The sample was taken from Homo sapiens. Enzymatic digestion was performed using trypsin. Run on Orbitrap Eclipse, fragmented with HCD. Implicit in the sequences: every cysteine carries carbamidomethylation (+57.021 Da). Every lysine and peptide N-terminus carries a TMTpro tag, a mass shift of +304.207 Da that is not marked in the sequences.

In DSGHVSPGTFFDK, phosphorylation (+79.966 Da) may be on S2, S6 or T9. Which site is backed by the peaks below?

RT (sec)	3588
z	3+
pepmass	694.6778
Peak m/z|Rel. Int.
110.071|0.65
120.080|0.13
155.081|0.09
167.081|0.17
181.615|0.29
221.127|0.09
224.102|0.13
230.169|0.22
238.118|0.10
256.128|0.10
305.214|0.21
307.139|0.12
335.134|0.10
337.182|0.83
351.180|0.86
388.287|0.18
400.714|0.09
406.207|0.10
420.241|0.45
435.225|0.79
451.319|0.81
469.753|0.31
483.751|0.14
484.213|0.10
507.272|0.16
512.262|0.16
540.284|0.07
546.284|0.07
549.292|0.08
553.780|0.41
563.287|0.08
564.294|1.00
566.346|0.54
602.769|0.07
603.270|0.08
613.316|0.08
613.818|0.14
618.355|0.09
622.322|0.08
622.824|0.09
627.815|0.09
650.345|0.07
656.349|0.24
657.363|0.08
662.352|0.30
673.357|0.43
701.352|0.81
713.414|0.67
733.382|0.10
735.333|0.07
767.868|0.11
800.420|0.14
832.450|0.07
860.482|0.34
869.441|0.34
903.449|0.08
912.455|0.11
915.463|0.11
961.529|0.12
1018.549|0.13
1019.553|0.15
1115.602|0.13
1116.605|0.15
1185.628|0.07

Supporting ion data: y5 at 961.529, y6 at 1018.549 and y7 at 1115.602. Fit: S6, not T9. Localization to S6 is in line with b4^2 at 351.180, b3 at 564.294 and b4 at 701.352; localization to S2 is not. Site assignment: S6 (DSGHVS[Phospho]PGTFFDK).

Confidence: 99%
Labelled peaks:
m/z 110.071: H immonium
m/z 120.080: F immonium
m/z 155.081: int. PG
m/z 238.118: int. PGT-H2O
m/z 256.128: int. PGT
m/z 305.214: tag ion
m/z 351.180: b4^2
m/z 400.714: b5^2
m/z 420.241: b1
m/z 435.225: b6-H3PO4^2
m/z 451.319: y1
m/z 483.751: b7-H3PO4^2
m/z 484.213: b6^2
m/z 507.272: b2
m/z 512.262: b8-H3PO4^2
m/z 546.284: b3-H2O
m/z 564.294: b3
m/z 566.346: y2
m/z 602.769: b9-H2O^2
m/z 603.270: b9-H2O^2 iso1
m/z 673.357: a4
m/z 701.352: b4
m/z 713.414: y3
m/z 800.420: b5
m/z 860.482: y4
m/z 869.441: b6-H3PO4
m/z 961.529: y5
m/z 1018.549: y6
m/z 1019.553: y6 iso1
m/z 1115.602: y7
m/z 1116.605: y7 iso1